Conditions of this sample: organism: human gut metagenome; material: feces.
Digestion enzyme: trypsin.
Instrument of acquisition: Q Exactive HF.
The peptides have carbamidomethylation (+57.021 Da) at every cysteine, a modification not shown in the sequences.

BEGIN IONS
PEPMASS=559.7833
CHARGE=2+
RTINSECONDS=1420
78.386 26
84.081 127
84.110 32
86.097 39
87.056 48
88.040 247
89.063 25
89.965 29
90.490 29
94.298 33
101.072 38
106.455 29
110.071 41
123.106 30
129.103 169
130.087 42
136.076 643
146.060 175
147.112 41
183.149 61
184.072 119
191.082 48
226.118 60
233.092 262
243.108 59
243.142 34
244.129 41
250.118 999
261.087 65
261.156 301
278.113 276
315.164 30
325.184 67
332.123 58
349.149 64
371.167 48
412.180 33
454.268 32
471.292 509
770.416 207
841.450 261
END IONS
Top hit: NYAGNQPINK
Estimated probability: 99%
Other possibilities: -
Mods: none | Elemental formula: C48H75N15O16 | Calculated monoisotopic mass: 1117.5516 Da | Intensity explained: 77% | Backbone bonds with an ion: 5 of 9 | Observed mass: 1117.552 Da | Residues the ladder does not order: N1-Y2, G4-Q6, P7-I8
Peaks accounted for:
a2: 250.118
immonium Y: 136.076
y4: 471.292
y2: 261.156
b2: 278.113
y8: 841.450
y7: 770.416
y1-H2O: 129.103
immonium K-NH3: 84.081
PIN internal: 325.184
b2-NH3: 261.087
b3: 349.149
QP internal: 226.118
NQ internal: 243.108
b3-NH3: 332.123
AGNQ internal: 371.167
a1: 87.056
y1-NH3: 130.087
y2-NH3: 244.129
y1: 147.112
immonium L/I: 86.097
immonium Q: 101.072
y2-H2O: 243.142
y4-NH3: 454.268